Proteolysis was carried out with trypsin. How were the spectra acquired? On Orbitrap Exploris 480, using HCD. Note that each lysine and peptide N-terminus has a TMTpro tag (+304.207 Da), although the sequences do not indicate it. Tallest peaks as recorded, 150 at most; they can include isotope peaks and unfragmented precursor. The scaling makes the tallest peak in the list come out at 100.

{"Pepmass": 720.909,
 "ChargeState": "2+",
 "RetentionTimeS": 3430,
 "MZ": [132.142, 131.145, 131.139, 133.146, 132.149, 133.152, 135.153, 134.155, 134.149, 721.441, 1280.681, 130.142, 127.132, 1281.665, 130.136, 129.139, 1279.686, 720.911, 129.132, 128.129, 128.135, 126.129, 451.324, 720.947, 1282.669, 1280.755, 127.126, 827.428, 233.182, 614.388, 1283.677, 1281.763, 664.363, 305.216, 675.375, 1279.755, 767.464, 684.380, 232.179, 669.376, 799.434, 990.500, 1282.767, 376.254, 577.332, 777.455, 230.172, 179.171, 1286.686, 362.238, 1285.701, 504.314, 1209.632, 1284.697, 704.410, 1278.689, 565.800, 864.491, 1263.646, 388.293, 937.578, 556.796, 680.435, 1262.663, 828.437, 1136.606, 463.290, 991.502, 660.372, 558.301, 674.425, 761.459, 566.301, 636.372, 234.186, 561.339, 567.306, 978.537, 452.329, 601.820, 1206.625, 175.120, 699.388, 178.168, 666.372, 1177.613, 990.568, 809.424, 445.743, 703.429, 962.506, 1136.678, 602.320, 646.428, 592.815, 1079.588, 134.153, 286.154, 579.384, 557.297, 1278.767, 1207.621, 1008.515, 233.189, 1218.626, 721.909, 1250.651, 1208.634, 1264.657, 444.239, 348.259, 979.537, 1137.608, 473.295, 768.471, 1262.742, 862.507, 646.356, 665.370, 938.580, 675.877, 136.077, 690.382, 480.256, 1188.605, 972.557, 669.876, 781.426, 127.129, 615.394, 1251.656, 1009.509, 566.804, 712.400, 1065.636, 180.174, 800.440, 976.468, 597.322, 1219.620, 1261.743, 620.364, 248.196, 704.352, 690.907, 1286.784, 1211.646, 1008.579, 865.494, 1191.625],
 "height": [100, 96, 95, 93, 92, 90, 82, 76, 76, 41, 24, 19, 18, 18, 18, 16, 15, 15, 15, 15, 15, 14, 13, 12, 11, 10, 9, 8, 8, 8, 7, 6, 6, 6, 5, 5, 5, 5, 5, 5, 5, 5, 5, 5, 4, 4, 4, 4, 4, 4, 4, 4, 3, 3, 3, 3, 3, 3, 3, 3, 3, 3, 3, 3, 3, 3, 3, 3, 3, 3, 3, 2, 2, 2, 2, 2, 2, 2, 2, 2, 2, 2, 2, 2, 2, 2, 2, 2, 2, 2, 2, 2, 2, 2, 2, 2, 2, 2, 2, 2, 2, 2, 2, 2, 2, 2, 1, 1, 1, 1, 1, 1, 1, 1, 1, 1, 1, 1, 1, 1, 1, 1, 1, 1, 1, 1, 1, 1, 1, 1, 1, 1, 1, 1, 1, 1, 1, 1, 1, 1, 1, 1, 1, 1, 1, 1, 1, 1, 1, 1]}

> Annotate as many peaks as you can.
126.13: reporter, 127.13: reporter, 127.13: reporter, 127.13: reporter, 128.13: reporter, 128.14: reporter, 129.13: reporter, 129.14: reporter, 130.14: reporter, 130.14: reporter, 131.14: reporter, 131.15: reporter, 132.14: reporter, 132.15: reporter, 133.15: reporter, 133.15: reporter, 134.15: reporter, 134.15: reporter, 134.16: reporter, 135.15: reporter, 136.08: imm(Y), 305.22: whole tag, 362.24: b1, 451.32: y1, 452.33: y1 13C, 463.29: b2, 577.33: b3, 614.39: y2, 615.39: y2 13C, 636.37: a4, 646.36: b4-H2O, 664.36: b4, 665.37: b4 13C, 712.40: precursor-NH3++, 720.91: precursor++, 777.46: y3, 799.43: a5, 800.44: a5 13C, 809.42: b5-H2O, 827.43: b5, 828.44: b5 13C, 864.49: y4, 865.49: y4 13C, 962.51: a6, 978.54: y5, 979.54: y5 13C, 990.50: b6, 991.50: b6 13C, 1079.59: y6

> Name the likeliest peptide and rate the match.
GTNSYYK
ID confidence: secure

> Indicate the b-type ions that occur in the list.
b1, b2, b3, b4, b5 and b6.

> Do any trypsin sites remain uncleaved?
The peptide contains none.